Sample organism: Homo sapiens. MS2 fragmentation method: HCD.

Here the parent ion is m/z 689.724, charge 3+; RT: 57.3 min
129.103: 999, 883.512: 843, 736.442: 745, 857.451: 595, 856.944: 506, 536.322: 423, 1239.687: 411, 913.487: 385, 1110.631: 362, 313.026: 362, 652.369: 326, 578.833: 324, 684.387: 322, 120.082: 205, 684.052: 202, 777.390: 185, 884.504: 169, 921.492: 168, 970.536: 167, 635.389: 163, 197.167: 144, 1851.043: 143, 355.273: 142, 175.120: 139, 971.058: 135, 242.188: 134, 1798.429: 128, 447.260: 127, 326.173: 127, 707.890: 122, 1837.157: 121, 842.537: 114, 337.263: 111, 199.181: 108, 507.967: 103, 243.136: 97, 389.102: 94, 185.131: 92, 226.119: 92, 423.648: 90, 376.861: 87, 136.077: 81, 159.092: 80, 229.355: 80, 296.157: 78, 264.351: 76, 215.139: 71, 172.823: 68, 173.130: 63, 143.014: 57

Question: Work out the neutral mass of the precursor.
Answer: M = (m/z − 1.00728) × 3 = 2066.150 Da.

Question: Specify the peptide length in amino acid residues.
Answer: 18 residues long.

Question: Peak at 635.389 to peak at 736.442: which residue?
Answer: It works out to 101.053, which fits threonine (T) (residue mass 101.048).

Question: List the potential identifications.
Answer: KLITEDKEGGLFTVTLFR, secure

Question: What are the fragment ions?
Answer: Imm-F at 120.082 | y1 at 175.120 | internal-IT at 215.139 | b2 at 242.188 | b3-H2O at 337.263 | b3 at 355.273 | y4 at 536.322 | y5 at 635.389 | precursor-NH3³⁺ at 684.052 | y12²⁺ at 684.387 | b13-H2O²⁺ at 707.890 | y6 at 736.442 | y15²⁺ at 856.944 | y15²⁺ M+1 at 857.451 | y7 at 883.512 | y16²⁺ at 913.487 | y10 at 1110.631 | y11 at 1239.687